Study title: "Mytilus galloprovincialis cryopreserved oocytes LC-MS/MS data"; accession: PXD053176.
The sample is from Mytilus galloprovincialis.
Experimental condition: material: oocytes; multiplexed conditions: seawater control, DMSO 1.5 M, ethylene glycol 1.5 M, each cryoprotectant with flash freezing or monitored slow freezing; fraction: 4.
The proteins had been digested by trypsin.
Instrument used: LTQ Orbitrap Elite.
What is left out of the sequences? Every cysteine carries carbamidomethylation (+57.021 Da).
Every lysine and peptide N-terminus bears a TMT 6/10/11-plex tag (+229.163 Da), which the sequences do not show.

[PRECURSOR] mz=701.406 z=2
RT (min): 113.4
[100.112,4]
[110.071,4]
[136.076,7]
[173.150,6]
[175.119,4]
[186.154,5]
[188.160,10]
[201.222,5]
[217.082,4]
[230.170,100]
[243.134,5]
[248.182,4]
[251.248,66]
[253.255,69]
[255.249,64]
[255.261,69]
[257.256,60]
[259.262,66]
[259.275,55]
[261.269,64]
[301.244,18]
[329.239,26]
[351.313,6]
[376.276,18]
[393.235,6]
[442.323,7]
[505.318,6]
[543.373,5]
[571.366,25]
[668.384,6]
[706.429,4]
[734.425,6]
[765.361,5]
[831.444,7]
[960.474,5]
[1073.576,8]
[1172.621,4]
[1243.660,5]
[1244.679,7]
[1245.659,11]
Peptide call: VLEYYEK
Confidence: 99%
Runners-up: none close
Monoisotopic mass: 1400.7957 Da | Intensity explained: 28% | Bond coverage: 6 of 6 | Species: Mytilus galloprovincialis | Observed mass: 1400.797 Da | Residues the ladder does not order: none
Assignments:
[100.112,4] <?>
[110.071,4] <?>
[136.076,7] <imm(Y)>
[173.150,6] <?>
[175.119,4] <?>
[186.154,5] <?>
[188.160,10] <?>
[201.222,5] <?>
[217.082,4] <?>
[230.170,100] <cleaved tag>
[243.134,5] <?>
[248.182,4] <?>
[251.248,66] <?>
[253.255,69] <?>
[255.249,64] <?>
[255.261,69] <?>
[257.256,60] <?>
[259.262,66] <?>
[259.275,55] <?>
[261.269,64] <?>
[301.244,18] <a1>
[329.239,26] <b1>
[351.313,6] <?>
[376.276,18] <y1>
[393.235,6] <?>
[442.323,7] <b2>
[505.318,6] <y2>
[543.373,5] <a3>
[571.366,25] <b3>
[668.384,6] <y3>
[706.429,4] <?>
[734.425,6] <b4>
[765.361,5] <?>
[831.444,7] <y4>
[960.474,5] <?>
[1073.576,8] <y6>
[1172.621,4] <?>
[1243.660,5] <?>
[1244.679,7] <?>
[1245.659,11] <?>